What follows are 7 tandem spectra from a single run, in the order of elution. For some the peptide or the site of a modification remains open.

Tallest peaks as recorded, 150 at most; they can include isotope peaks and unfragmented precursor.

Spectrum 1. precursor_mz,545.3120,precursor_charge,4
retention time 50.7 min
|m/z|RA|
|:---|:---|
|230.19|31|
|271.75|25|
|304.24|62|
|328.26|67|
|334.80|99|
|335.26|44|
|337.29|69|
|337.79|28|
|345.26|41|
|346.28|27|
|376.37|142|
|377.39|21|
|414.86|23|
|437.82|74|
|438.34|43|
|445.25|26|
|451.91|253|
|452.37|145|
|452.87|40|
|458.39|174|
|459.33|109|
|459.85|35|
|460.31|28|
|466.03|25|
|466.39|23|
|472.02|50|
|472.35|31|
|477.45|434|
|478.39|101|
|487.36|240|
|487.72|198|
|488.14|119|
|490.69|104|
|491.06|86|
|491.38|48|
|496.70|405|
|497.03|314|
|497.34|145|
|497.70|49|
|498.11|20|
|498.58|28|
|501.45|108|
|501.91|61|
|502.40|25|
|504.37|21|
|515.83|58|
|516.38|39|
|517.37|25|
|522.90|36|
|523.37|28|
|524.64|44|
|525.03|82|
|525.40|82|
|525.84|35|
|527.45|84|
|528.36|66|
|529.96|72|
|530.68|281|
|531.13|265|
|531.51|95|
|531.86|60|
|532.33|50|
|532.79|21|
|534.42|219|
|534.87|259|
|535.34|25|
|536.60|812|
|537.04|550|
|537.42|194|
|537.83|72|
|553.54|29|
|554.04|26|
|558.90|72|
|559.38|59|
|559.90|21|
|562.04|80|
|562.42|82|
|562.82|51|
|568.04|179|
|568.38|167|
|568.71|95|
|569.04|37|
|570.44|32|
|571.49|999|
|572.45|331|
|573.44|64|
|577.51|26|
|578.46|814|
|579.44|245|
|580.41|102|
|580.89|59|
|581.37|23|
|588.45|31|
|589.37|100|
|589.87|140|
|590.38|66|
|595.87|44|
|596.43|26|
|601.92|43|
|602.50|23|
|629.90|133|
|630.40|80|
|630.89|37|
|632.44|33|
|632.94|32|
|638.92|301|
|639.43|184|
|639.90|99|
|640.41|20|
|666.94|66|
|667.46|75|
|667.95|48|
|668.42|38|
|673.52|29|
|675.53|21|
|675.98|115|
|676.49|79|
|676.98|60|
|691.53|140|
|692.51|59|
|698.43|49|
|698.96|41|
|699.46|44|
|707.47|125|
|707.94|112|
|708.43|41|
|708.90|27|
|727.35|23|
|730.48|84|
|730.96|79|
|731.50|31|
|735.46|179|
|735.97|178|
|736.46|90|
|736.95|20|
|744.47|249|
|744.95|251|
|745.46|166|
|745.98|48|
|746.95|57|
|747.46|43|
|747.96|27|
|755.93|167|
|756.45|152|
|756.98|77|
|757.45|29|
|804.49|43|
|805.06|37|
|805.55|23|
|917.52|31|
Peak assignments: b3 (571.49) | y3 (578.46) | y12^3 (537.04) | y2 (477.45) | b11^3 (496.70) | b3 iso1 (572.45) | y9^2 (638.92) | b6^2 (451.91) | b11^2 (744.47) | y3 iso1 (579.44) | b2 (458.39) | y11^2 (755.93) | y1 (376.37) | y4 (691.53) | y10^2 (707.47) | b10^2 (675.98) | b7^2 (501.45) | y2 iso1 (478.39) | y8^2 (589.37) | y4 iso1 (692.51) | b1 (345.26) | y1 iso1 (377.39)
Possible peptides:
1) (tmt)-DLIPPHVN(deam)FSHLTTK(tmt) (probable, 95%)

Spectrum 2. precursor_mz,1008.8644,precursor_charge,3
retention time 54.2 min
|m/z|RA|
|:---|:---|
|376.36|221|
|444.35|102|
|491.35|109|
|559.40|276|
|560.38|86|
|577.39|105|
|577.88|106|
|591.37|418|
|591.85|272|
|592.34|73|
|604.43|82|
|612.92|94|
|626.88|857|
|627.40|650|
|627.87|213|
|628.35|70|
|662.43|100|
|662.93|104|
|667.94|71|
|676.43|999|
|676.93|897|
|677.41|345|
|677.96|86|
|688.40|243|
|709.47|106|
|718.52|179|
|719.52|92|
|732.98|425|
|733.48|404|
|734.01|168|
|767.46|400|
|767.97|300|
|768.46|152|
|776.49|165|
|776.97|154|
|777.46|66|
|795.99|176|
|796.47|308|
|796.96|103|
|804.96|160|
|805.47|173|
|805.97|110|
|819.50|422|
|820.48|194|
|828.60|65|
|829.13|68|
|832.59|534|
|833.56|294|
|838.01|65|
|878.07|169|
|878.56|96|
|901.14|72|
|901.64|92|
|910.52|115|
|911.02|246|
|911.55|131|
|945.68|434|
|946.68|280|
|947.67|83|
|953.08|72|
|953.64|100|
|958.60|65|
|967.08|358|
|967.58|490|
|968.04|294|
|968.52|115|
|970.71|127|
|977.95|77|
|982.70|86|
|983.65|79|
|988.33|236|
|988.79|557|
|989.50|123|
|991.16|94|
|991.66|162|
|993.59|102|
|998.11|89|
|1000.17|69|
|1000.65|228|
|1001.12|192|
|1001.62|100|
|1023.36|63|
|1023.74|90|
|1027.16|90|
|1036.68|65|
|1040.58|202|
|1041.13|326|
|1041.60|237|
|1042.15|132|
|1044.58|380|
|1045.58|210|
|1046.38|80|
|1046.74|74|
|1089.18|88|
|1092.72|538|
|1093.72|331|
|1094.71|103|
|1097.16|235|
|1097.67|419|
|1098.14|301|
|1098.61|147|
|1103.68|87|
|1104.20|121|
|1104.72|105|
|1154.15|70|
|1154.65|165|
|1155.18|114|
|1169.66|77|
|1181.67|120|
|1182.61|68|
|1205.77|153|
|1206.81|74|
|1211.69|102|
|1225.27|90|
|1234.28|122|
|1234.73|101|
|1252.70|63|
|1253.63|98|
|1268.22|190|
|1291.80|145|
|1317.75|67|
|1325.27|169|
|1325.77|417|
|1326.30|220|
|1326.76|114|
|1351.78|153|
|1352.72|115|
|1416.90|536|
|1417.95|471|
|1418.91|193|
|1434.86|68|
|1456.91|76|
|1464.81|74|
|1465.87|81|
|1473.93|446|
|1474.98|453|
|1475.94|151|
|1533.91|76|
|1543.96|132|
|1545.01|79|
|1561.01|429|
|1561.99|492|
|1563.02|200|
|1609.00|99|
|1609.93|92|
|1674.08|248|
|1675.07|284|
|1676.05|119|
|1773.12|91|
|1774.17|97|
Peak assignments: b10^2 (676.43) | b9^2 (626.88) | y7 (1092.72) | y10 (1416.90) | y5 (832.59) | y12 iso1 (1561.99) | y10 iso1 (1417.95) | y11 iso1 (1474.98) | y11 (1473.93) | y6 (945.68) | y12 (1561.01) | b11^2 (732.98) | b5 (819.50) | b8^2 (591.37) | b12-H2O^2 (767.46) | b7 (1044.58) | b16^2 (967.08) | y7 iso1 (1093.72) | y5 iso1 (833.56) | y13 iso1 (1675.07) | y6 iso1 (946.68) | b3 (559.40) | y13 (1674.08) | b4 (688.40) | b18^2 (1097.16) | y1 (376.36) | b7 iso1 (1045.58) | b17^2 (1040.58) | b5 iso1 (820.48) | b21^2 (1268.22) | y4 (718.52) | b22^2 (1325.27) | b12^2 (776.49) | b13^2 (804.96) | y8 (1205.77) | b10 (1351.78) | y12-NH3 (1543.96) | b8 (1181.67) | b10 iso1 (1352.72) | b15^2 (910.52) | b2 (444.35) | b20^2 (1211.69) | y14 iso1 (1774.17) | y16^2 (991.16) | y4 iso1 (719.52) | b15-H2O^2 (901.64) | y14 (1773.12) | y18^2 (1103.68) | b3 iso1 (560.38) | b11 iso1 (1465.87) | y12-NH3 iso1 (1545.01) | b12-H2O (1533.91) | y11-NH3 (1456.91) | b11 (1464.81) | y8 iso1 (1206.81) | b19^2 (1154.15) | b8 iso1 (1182.61) | y13-H2O^2 (828.60) | b9 (1252.70)
Possible peptides:
1) (tmt)-VDDEMPQHAVLSGPNLFINN(deam)LNK(tmt) (uncertain, 40%)
2) (tmt)-VDDEMPQHAVLSGPNLFINNLN(deam)K(tmt) (outside chance, 35%)
3) (tmt)-VDDEMPQHAVLSGPNLFIN(deam)NLNK(tmt) (outside chance, 20%)
The site of the modification is ambiguous.

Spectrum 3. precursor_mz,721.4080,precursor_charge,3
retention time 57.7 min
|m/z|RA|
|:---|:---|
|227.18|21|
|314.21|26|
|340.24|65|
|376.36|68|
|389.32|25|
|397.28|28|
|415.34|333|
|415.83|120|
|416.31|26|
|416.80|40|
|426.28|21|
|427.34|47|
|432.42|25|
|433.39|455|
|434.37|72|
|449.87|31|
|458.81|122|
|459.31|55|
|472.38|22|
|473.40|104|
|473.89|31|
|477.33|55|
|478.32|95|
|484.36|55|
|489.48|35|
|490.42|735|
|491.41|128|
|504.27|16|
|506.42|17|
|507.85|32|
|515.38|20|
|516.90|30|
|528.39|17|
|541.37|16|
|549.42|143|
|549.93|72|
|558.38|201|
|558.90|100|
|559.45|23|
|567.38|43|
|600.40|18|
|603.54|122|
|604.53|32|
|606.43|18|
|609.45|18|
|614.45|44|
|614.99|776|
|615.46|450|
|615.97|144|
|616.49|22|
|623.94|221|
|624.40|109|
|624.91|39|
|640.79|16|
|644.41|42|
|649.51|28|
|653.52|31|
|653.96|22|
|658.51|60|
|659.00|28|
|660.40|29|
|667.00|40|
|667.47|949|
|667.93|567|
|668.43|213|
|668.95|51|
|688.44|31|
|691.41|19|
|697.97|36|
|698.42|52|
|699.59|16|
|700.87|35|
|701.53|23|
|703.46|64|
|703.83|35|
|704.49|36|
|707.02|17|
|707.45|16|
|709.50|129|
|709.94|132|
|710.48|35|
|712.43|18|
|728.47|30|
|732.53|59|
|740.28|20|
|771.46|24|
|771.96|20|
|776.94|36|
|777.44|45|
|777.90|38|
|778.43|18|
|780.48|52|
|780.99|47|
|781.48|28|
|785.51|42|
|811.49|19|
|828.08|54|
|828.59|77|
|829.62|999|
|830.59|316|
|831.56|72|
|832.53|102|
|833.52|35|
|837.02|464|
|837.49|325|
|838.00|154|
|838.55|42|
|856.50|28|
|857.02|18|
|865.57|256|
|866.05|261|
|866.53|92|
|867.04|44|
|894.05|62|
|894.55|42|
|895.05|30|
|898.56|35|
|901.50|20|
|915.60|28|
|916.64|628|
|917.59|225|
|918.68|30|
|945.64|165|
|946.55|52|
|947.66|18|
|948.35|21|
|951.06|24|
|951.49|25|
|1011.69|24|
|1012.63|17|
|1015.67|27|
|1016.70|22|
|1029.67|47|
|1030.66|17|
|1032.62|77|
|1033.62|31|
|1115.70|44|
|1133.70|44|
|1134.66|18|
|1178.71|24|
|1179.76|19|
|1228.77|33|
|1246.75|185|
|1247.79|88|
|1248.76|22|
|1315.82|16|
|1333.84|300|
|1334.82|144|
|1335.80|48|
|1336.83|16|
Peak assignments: y6 (829.62) | b10^2 (667.47) | b9-H2O^2 (614.99) | y3 (490.42) | y7 (916.64) | b13^2 (837.02) | y2 (433.39) | y2-H2O or y6^2 (415.34) | y6 iso1 (830.59) | b10 (1333.84) | b14^2 (865.57) | y7 iso1 (917.59) | b9^2 (623.94) | b8-H2O^2 (558.38) | b9 (1246.75) | b6 (945.64) | b10 iso1 (1334.82) | y3 iso1 (491.41) | y4 (603.54) | y7^2 (458.81) | y3-NH3 or b6^2 (473.40) | b5 (832.53) | b9 iso1 (1247.79) | b7 (1032.62) | y2 iso1 (434.37) | y1 (376.36) | y5 (732.53) | a2 (477.33) | b6 iso1 (946.55) | y8 (1029.67) | b8 (1133.70) | b8-H2O (1115.70) | y7-H2O (898.56) | b5 iso1 (833.52) | y4 iso1 (604.53) | b7 iso1 (1033.62) | b7-NH3 (1015.67) | y3-H2O (472.38) | b7-NH3 iso1 (1016.70) | y8^2 (515.38) | b8 iso1 (1134.66) | y8 iso1 (1030.66)
Possible peptides:
1) (tmt)-N(deam)C(cam)TLLLSTLSPELGGK(tmt) (probable, 95%)

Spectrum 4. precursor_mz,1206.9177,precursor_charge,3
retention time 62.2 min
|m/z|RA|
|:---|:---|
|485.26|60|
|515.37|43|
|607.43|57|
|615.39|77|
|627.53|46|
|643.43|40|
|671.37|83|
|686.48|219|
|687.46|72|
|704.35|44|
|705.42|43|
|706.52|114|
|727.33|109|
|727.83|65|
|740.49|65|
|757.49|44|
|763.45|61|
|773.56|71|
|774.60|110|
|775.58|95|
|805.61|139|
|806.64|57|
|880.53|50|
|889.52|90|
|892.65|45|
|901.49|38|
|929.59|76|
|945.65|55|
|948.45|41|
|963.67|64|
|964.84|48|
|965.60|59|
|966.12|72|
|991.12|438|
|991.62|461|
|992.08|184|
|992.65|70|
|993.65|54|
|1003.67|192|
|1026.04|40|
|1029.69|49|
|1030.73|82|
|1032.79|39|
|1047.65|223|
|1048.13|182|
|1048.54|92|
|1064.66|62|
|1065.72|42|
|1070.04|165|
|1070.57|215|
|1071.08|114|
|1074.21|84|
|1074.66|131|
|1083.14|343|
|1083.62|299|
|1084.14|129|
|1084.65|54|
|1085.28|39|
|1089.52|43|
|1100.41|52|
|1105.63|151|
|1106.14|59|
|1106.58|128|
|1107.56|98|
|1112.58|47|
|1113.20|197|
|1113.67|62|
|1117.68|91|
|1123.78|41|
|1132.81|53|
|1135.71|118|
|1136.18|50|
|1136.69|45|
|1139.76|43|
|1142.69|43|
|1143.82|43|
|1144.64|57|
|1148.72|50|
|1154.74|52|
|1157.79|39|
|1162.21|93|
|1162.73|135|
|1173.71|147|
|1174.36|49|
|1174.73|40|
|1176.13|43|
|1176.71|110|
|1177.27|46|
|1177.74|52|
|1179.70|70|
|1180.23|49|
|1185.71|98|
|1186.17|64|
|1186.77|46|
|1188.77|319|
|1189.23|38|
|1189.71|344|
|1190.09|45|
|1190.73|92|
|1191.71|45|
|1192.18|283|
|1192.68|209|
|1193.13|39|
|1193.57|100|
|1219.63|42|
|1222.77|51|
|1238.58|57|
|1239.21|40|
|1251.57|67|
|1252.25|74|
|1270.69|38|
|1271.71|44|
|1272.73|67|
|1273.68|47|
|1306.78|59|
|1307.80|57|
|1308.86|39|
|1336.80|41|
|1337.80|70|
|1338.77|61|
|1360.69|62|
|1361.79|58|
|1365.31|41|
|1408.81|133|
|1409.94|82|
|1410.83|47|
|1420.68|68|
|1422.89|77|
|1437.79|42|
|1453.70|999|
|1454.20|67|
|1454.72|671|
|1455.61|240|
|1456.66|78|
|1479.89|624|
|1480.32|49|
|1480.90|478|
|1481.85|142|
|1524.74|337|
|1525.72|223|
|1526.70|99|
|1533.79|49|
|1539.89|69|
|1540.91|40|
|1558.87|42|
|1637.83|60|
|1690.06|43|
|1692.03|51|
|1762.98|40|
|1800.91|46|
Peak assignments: y12 (1453.70) | b13 (1479.89) | b17^2 (991.12) | y21-H2O^2 (1189.71) | b19^2 (1083.14) | y13 (1524.74) | b18^2 (1047.65) | y13 iso1 (1525.72) | y18^2 (1070.04) | y19^2 (1105.63) | b5 (805.61) | b12 or b25^2 (1408.81) | b9 (1135.71) | b4 (706.52) | y12^2 (727.33) | b9-H2O (1117.68) | y7 (889.52) | b19-H2O^2 (1074.21) | y5 (671.37) | b11 (1337.80) | b7 (963.67) | b8 (1064.66) | b11 iso1 (1338.77) | y14 (1637.83) | y3 (485.26) | b5 iso1 (806.64) | b3 (607.43) | b7-H2O (945.65) | b10 (1222.77) | b7 iso1 (964.84) | y15 (1800.91) | b6 (892.65) | b15 (1690.06) | b8 iso1 (1065.72)
Possible peptides:
1) (tmt)-YTIVVSATASDAAPLQYLAPYSGC(cam)SMGEYFR picked at isotope +1 (probable, 90%)

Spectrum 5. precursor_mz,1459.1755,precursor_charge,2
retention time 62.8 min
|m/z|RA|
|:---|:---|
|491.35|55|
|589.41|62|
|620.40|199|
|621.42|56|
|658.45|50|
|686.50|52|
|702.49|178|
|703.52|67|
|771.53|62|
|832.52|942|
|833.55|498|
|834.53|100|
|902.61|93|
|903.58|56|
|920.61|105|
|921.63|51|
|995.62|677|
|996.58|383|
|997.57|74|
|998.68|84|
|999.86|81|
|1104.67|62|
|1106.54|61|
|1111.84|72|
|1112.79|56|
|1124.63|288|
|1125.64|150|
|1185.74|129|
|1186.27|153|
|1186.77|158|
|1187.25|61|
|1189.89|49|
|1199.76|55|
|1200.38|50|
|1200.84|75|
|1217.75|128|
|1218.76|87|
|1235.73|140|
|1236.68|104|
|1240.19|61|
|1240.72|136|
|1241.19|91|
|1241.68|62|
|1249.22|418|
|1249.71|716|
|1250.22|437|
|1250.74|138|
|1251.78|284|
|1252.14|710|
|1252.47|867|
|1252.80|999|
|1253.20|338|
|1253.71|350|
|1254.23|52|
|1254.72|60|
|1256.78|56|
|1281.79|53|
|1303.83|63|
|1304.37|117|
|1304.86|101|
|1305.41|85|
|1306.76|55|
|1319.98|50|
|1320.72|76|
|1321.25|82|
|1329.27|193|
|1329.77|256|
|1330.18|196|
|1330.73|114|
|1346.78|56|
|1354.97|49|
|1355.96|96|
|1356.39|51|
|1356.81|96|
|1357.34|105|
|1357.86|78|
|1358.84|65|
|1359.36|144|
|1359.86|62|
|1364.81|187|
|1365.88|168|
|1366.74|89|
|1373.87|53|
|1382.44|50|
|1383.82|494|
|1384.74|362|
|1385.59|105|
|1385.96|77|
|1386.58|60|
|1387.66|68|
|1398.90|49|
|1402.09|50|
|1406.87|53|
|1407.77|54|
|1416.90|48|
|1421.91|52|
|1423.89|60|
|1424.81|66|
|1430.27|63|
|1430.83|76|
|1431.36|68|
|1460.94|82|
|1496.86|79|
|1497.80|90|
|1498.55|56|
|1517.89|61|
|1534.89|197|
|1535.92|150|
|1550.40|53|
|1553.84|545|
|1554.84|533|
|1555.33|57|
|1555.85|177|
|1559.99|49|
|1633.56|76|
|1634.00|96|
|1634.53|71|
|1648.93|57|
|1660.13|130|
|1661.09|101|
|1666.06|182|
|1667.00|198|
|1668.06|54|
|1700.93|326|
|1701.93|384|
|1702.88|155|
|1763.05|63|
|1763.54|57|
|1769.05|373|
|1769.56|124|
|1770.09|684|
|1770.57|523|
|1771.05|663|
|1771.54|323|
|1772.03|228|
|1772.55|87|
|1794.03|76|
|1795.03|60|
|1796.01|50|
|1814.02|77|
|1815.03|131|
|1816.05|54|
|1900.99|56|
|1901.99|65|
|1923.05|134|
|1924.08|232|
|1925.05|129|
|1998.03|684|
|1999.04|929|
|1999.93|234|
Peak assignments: y10 (1252.80) | y7 (832.52) | y17 iso1 (1999.04) | y17 (1998.03) | y8 (995.62) | y13 (1553.84) | y13 iso1 (1554.84) | y11 (1383.82) | y22^2 (1249.22) | y14 iso1 (1701.93) | y8 iso1 (996.58) | y11 iso1 (1384.74) | y14 (1700.93) | y9 (1124.63) | y5 (620.40) | b15 iso1 (1667.00) | b14 (1534.89) | y23^2 (1329.27) | b12 (1364.81) | b15 (1666.06) | b6 (702.49) | b12 iso1 (1365.88) | y9 iso1 (1125.64) | b14 iso1 (1535.92) | y10-NH3 (1235.73) | b17 (1923.05) | b11 (1217.75) | b8 (920.61) | y10-NH3 iso1 (1236.68) | b8-H2O (902.61) | y12 iso1 (1497.80) | b11 iso1 (1218.76) | y12 (1496.86) | y15 (1814.02) | b16 (1794.03) | b6 iso1 (703.52) | y16 iso1 (1901.99) | b5 (589.41) | b10 (1104.67) | y9-H2O (1106.54) | b16 iso1 (1795.03) | y5 iso1 (621.42) | b12-H2O (1346.78) | y16 (1900.99) | b11-H2O (1199.76) | y4 (491.35) | b13 (1421.91) | b8 iso1 (921.63)
Possible peptides:
1) FLC(cam)PAIMSPSLFGLMQEYPDEQTSR (secure, 99%)

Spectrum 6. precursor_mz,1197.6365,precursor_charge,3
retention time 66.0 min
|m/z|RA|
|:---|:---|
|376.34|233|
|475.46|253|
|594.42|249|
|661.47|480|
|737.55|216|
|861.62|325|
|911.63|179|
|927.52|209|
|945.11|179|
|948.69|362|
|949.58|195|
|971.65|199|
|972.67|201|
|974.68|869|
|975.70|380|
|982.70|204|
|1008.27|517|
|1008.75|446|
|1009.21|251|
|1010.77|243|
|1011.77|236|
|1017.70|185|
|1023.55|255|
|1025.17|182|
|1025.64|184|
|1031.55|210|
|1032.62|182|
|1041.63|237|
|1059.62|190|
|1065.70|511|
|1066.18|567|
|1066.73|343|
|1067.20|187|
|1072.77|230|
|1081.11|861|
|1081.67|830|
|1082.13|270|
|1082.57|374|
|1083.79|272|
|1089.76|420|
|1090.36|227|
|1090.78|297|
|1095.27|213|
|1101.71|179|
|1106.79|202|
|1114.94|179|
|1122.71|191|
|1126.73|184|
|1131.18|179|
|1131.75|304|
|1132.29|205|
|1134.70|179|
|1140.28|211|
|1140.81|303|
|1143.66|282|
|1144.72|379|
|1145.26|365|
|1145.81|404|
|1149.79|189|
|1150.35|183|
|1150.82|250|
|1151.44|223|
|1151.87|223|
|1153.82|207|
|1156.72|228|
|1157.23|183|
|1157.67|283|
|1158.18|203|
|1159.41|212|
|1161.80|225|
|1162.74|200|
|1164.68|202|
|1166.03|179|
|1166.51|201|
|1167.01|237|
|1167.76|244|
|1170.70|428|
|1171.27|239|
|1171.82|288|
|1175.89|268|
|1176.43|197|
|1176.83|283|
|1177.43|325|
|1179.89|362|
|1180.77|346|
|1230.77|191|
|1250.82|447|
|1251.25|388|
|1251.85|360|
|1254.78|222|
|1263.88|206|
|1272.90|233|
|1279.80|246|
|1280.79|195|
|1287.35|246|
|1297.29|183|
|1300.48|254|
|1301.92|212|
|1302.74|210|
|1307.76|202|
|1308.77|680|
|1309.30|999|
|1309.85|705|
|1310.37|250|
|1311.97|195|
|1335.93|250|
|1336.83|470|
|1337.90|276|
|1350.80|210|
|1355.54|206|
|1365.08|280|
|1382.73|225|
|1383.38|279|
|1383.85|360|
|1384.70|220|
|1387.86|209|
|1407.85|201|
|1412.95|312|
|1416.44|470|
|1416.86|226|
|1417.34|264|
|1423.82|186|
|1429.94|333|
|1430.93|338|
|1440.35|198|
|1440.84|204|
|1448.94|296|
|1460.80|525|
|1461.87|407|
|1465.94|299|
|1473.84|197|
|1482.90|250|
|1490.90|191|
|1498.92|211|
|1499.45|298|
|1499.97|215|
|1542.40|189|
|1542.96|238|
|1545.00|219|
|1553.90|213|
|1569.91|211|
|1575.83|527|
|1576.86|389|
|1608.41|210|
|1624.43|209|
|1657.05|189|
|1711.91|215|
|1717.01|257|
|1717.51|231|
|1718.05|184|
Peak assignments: y7 (974.68) | b14^2 (1081.11) | b18^2 (1308.77) | b11 (1575.83) | b10 (1460.80) | y14^2 (1008.27) | y15^2 (1065.70) | y4 (661.47) | y8 (1089.76) | b10 iso1 (1461.87) | b11 iso1 (1576.86) | b17^2 (1251.25) | y7 iso1 (975.70) | b15^2 (1145.26) | y17^2 (1179.89) | y11 iso1 (1430.93) | y11 (1429.94) | y6 (861.62) | b7 (1131.75) | b13^2 (1023.55) | b3 (594.42) | y19^2 (1287.35) | y1 (376.34) | y12 (1545.00) | y10 (1301.92) | y22^2 (1498.92) | y10 iso1 (1302.74)
Possible peptides:
1) (tmt)-NYSPYYNTIDDLK(tmt)DQIVDLTVGNNK(tmt) picked at isotope +1 (probable, 90%)

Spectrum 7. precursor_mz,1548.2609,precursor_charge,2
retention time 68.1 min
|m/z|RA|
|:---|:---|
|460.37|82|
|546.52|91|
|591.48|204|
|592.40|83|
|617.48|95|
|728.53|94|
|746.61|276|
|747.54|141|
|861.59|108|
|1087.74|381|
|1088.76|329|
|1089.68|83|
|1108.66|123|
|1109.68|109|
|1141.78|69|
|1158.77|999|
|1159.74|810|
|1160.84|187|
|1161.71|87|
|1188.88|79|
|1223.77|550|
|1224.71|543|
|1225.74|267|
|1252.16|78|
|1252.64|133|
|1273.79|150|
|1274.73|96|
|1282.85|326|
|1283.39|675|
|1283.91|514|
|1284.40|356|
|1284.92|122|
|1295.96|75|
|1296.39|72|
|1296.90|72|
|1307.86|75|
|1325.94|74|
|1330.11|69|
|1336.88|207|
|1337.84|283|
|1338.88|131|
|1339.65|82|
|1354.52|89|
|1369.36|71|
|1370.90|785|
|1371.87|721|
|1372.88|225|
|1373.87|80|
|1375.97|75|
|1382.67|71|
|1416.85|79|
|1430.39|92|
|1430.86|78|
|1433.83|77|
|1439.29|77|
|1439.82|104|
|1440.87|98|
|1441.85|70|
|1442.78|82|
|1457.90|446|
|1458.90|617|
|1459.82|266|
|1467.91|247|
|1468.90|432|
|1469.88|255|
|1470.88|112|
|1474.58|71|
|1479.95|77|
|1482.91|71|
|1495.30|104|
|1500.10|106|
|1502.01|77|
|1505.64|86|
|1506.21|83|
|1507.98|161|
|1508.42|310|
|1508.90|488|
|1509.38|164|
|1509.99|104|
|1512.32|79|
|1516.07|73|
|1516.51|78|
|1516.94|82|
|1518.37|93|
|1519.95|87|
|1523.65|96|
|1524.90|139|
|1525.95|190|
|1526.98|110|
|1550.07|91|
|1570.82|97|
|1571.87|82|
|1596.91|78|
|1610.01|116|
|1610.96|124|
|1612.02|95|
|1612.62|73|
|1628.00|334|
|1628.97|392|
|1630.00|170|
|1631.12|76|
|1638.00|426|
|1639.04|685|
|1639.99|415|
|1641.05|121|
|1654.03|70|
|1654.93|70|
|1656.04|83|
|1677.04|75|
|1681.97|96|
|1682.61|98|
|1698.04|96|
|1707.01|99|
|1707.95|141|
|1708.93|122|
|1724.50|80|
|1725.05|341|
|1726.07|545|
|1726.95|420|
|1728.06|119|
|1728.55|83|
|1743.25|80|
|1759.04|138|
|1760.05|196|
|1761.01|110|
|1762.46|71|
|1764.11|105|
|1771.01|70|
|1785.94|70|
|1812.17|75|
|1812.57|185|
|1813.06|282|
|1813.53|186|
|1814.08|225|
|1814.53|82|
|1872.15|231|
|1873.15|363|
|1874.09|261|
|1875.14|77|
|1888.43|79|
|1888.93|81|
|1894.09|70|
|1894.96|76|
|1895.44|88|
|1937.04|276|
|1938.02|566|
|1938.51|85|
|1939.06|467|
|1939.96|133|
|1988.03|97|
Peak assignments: y9 (1158.77) | y9 iso1 (1159.74) | y11 (1370.90) | y11 iso1 (1371.87) | b8 (1223.77) | y12 (1457.90) | b12 (1638.00) | y14 iso1 (1628.97) | y8 (1087.74) | b13 (1725.05) | y14 (1628.00) | y8 iso1 (1088.76) | b15 (1937.04) | y5 (746.61) | b10 (1467.91) | y16 (1872.15) | b9 (1336.88) | b3 (591.48) | y10 (1273.79) | b11 (1524.90) | y15 (1759.04) | b7 (1108.66) | y14-H2O or a12 (1610.01) | b7 iso1 (1109.68) | y6 (861.59) | a10 (1439.82) | b13-H2O (1707.01) | y10 iso1 (1274.73) | y4 (617.48) | y3 (546.52) | b3 iso1 (592.40) | b2 (460.37) | y9-NH3 (1141.78)
Possible peptides:
1) (tmt)-MVMPSWFDLMGLSPDAPEDEAGIK(tmt) picked at isotope +1 (secure, 99%)

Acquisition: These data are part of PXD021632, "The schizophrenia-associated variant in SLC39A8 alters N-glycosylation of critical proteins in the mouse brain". The sample material stems from Mus musculus. Experimental condition: material: cerebral cortex; time: adult; extract: N-glycopeptides (HILIC and multi-lectin enrichment, PNGase F deglycosylated); fraction: 13. Protease: trypsin. For these measurements the instrument was Orbitrap Fusion Lumos and fragmentation was done by CID. Fragment masses are of low resolution, good to about 0.5 m/z.